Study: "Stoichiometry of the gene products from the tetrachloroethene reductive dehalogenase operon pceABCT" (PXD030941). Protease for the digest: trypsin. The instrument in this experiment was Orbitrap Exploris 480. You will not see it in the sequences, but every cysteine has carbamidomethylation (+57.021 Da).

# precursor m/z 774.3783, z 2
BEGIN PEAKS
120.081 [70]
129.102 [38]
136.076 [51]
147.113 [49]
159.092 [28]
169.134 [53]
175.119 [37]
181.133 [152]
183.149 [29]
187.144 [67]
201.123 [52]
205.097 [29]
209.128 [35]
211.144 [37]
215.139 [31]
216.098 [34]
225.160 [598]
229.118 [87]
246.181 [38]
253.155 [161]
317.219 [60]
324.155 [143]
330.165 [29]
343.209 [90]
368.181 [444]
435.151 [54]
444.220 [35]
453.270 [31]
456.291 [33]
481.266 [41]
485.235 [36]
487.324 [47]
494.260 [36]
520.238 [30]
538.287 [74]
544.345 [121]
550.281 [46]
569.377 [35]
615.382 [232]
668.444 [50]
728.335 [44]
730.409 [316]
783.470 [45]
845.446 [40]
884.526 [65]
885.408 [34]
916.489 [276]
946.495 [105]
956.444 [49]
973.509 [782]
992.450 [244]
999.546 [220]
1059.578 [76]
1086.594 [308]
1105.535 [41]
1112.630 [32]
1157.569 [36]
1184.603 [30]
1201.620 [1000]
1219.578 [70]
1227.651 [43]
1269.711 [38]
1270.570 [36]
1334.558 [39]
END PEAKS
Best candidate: NTLNLPETDFPMR (0.90)
Modifications: none | Elemental formula: C67H106N18O22S | Error: -1.9 ppm | Matched intensity: 7% | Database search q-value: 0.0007 | Observed mass: 1546.742 Da | Residues whose order the peaks leave open: N1-T2, P6-D9, F10-M12
Explained peaks: {"120.081": "Imm-F", "175.119": "y1", "216.098": "b2", "550.281": "y4", "992.450": "y8", "1105.535": "y9", "1219.578": "y10"}
Apparently also in the isolation window: FGDDIDTDVIIPAR, charge 2, m/z 773.89; its peaks: b2 205.097, y3 343.209, b4 435.151, y4 456.291, y5 569.377, y6 668.444, y7 783.470, y8 884.526, y9 999.546, y10 1112.630, y11 1227.651